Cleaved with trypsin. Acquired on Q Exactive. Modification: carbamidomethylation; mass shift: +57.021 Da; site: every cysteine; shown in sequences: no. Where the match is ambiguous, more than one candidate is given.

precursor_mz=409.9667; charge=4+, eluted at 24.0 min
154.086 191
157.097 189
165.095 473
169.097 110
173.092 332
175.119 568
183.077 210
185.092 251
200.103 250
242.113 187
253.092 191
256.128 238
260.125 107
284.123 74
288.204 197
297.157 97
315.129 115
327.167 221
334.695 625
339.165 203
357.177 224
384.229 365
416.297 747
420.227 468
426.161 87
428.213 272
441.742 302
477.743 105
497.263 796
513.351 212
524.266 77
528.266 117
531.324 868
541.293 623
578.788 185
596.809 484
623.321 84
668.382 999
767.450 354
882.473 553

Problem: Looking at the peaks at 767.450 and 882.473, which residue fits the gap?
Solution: The observed gap, 115.023, agrees with the residue mass of aspartate (D), 115.027.

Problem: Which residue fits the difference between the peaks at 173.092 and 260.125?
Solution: The spacing of 87.033 matches serine (S), whose residue mass is 87.032.

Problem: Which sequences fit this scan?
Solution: TASPAQAQDVHDKLR
Probability: 99%

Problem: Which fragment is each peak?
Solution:
- 157.097: internal-SP-CO
- 169.097: internal-PA
- 173.092: b2+
- 175.119: y1+
- 185.092: internal-SP
- 200.103: internal-AQ
- 242.113: b3-H2O+
- 253.092: internal-HD
- 256.128: internal-ASP
- 260.125: b3+
- 288.204: y2+
- 297.157: internal-PAQ
- 315.129: internal-AQD
- 327.167: internal-ASPA
- 334.695: y5++
- 339.165: b4-H2O+
- 357.177: b4+
- 384.229: y6++
- 416.297: y3+
- 428.213: b5+
- 441.742: y7++
- 497.263: y8-NH3++
- 531.324: y4+
- 541.293: y9++
- 596.809: y10-NH3++
- 668.382: y5+
- 767.450: y6+
- 882.473: y7+

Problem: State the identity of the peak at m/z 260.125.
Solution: m/z 260.125 is assigned as b3+, that is, the first 3 residues (TAS), charge 1+.